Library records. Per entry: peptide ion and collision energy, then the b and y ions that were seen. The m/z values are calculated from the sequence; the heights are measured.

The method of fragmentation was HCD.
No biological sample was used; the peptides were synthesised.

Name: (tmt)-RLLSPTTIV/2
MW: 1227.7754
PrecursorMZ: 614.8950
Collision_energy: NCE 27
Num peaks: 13
118.086 1 y1+
231.170 8 y2+
350.239 2 b4++
449.290 3 b6++
499.813 40 b7++
530.318 4 y5+
556.355 100 b8++
612.439 2 b3+
617.350 1 y6+
699.471 3 b4+
897.572 3 b6+
998.620 7 b7+
1111.704 1 b8+

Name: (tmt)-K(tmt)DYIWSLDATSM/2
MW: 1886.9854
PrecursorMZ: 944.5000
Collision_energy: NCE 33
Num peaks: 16
150.058 4 y1+
237.090 12 y2+
338.138 4 y3+
587.428 3 b1+
626.361 32 b6++
682.903 12 b7++
702.455 10 b2+
740.416 100 b8++
775.935 31 b9++
826.458 12 b10++
865.518 5 b3+
869.974 2 b11++
978.602 8 b4+
1164.682 4 b5+
1251.714 3 b6+
1479.825 3 b8+

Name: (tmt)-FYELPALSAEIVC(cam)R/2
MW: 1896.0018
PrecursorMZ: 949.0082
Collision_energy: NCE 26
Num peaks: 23
175.119 11 y1+
335.150 3 y2+
377.239 32 b1+
434.218 4 y3+
540.302 18 b2+
547.302 16 y4+
669.345 57 b3+
676.345 4 y5+
747.382 4 y6+
782.429 92 b4+
834.414 13 y7+
1018.535 3 y9+
1063.603 13 b7+
1115.588 100 y10+
1150.635 4 b8+
1221.672 3 b9+
1228.672 30 y11+
1350.714 14 b10+
1357.714 16 y12+
1463.798 5 b11+
1520.778 24 y13+
1562.867 4 b12+
1722.897 4 b13+

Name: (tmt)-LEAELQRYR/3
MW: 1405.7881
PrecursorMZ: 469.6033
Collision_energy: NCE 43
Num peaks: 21
175.119 66 y1+
247.645 3 y3++
311.675 4 y4++
338.182 35 y2+
343.254 48 b1+
368.217 40 y5++
432.738 2 y6++
468.257 20 y7++
472.297 100 b2+
494.283 2 y3+
532.778 11 y8++
535.314 4 b7++
543.334 57 b3+
622.342 3 y4+
672.377 39 b4+
735.426 2 y5+
785.461 4 b5+
864.469 1 y6+
913.519 2 b6+
935.506 2 y7+
1064.548 2 y8+

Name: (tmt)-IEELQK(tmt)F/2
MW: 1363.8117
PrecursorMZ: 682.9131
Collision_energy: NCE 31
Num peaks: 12
166.086 13 y1+
343.254 64 b1+
472.297 46 b2+
523.344 44 y2+
600.374 92 b6++
601.339 65 b3+
651.403 42 y3+
714.424 44 b4+
764.487 49 y4+
842.482 39 b5+
893.529 53 y5+
1022.572 100 y6+

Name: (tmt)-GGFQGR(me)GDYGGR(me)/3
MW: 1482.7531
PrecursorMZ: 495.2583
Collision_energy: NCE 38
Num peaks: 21
189.135 29 y1+
233.624 2 y4++
246.156 4 y2+
287.192 5 b1+
303.178 21 y3+
344.213 20 b2+
404.707 2 y7++
423.743 7 b6++
433.217 8 y8++
466.241 100 y4+
491.282 47 b3+
497.247 4 y9++
509.767 84 b8++
570.781 2 y10++
581.268 16 y5+
599.292 8 y11++
619.340 23 b4+
619.809 19 b10++
638.289 65 y6+
648.320 31 b11++
676.362 21 b5+

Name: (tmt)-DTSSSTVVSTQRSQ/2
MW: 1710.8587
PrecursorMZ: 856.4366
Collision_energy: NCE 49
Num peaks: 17
147.076 18 y1+
234.108 19 y2+
345.197 100 b1+
390.210 13 y3+
446.245 26 b2+
518.268 8 y4+
533.277 30 b3+
619.316 7 y5+
620.309 35 b4+
706.348 4 y6+
707.341 49 b5+
805.416 4 y7+
808.389 52 b6+
904.485 4 y8+
907.457 13 b7+
1005.532 4 y9+
1006.525 4 b8+

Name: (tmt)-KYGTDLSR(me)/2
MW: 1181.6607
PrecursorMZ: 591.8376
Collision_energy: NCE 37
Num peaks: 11
189.135 69 y1+
276.167 6 y2+
389.251 98 y3+
454.258 7 b6++
521.328 14 b2+
578.350 6 b3+
662.347 8 y6+
679.398 7 b4+
794.425 100 b5+
907.509 13 b6+
994.541 16 b7+

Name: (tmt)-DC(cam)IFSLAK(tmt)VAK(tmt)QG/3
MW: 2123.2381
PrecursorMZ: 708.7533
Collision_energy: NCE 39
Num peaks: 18
345.197 100 b1+
505.228 64 b2+
544.863 15 y6++
561.356 34 y3+
580.382 21 y7++
618.312 45 b3+
632.393 70 y4+
680.440 22 y9++
697.399 69 b8++
731.461 41 y5+
746.934 35 b9++
753.974 42 y10++
765.380 39 b4+
782.452 24 b10++
852.412 41 b5+
890.531 21 y12++
965.496 25 b6+
1036.533 21 b7+

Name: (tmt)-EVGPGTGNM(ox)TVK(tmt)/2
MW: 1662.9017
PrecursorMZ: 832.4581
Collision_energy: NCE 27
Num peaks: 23
359.213 77 b1+
376.276 81 y1+
458.281 100 b2+
475.344 24 y2+
515.303 63 b3+
575.310 29 y9++
576.392 13 y3+
603.821 21 y10++
653.355 32 y11++
669.377 8 b5+
723.427 9 y4+
770.425 24 b6+
827.446 8 b7+
837.470 5 y5+
894.492 19 y6+
995.539 7 y7+
1052.561 5 y8+
1088.524 7 b9+
1149.614 24 y9+
1189.572 6 b10+
1206.635 44 y10+
1288.641 25 b11+
1305.703 17 y11+

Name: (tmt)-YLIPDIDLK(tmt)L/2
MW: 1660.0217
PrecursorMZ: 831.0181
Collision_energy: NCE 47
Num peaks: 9
393.234 100 b1+
489.360 16 y2+
506.318 54 b2+
602.444 12 y3+
619.402 10 b3+
717.471 4 y4+
830.555 3 y5+
831.481 2 b5+
1042.635 3 y7+

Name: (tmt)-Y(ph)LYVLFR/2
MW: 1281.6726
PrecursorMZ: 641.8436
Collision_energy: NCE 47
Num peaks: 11
175.119 100 y1+
322.187 22 y2+
435.271 17 y3+
473.200 78 b1+
534.340 9 y4+
586.284 77 b2+
697.403 6 y5+
749.347 67 b3+
810.487 3 y6+
848.416 14 b4+
1108.568 2 b6+